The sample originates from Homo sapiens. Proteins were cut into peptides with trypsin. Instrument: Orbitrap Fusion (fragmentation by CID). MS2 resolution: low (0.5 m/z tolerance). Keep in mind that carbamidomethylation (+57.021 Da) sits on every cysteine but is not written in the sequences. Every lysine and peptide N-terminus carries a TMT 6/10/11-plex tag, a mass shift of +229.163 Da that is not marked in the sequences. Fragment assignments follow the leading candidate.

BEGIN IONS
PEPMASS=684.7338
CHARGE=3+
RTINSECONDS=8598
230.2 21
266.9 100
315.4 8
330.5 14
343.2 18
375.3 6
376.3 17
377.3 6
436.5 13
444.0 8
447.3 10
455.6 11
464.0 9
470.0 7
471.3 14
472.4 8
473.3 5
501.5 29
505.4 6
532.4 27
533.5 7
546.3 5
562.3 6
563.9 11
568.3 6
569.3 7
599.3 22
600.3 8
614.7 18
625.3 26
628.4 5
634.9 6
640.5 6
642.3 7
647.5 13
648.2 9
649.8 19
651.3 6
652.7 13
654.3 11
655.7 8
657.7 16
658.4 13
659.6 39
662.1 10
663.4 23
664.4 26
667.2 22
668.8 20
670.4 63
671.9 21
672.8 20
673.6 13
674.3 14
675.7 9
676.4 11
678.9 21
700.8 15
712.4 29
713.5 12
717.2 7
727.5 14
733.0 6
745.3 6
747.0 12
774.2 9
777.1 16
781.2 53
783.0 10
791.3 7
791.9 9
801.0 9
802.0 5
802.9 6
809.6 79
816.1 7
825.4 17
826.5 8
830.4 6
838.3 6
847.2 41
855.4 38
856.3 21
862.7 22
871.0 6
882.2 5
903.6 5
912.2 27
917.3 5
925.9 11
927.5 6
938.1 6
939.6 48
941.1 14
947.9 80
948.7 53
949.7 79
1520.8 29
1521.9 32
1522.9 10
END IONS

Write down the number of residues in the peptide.
Peptide length = 14 residues.

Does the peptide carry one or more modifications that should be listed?
Negative.

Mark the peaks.
532.4 (y2), 266.9 (y2^2), 647.5 (y3), 470.0 (y6^2), 563.9 (y8^2), 614.7 (y9^2), 727.5 (y11^2), 791.9 (y12^2), 855.4 (y13^2), 343.2 (b1), 471.3 (b2), 599.3 (b3), 712.4 (b4), 825.4 (b5), 659.6 (b10^2), 1520.8 (b12), 939.6 (b13^2), 315.4 (a1 or y3-H2O^2), 678.9 (prec-H2O^3), 533.5 (y2+i), 600.3 (b3+i), 713.5 (b4+i), 826.5 (b5+i), 1521.9 (b12+i)

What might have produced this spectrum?
IQQILTSTGFSDKR
Certainty: 0.99

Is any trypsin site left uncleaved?
1, namely after K13.